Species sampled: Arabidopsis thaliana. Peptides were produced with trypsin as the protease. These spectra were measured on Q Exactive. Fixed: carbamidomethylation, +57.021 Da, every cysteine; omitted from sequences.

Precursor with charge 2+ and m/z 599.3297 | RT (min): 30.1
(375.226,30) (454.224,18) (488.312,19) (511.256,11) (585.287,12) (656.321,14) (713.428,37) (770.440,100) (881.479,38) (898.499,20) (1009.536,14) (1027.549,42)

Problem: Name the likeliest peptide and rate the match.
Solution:
  GIEQGPQIDLK, secure, 99%

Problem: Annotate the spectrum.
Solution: y3 = 375.226 | y4 = 488.312 | y6 = 713.428 | y7 = 770.440 | y8-NH3 = 881.479 | y8 = 898.499 | y9-H2O = 1009.536 | y9 = 1027.549

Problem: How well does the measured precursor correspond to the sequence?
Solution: Using the theoretical m/z of 599.3273, one obtains an error of +4.0 ppm.

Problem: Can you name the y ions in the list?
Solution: y3, y4, y6, y7, y8 and y9.

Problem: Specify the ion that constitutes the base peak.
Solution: Identity of m/z 770.440: y7 - the last 7 residues (GPQIDLK), charge 1+.

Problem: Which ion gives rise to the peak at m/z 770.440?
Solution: mz=770.440; ion=y7; description=the last 7 residues (GPQIDLK), charge 1+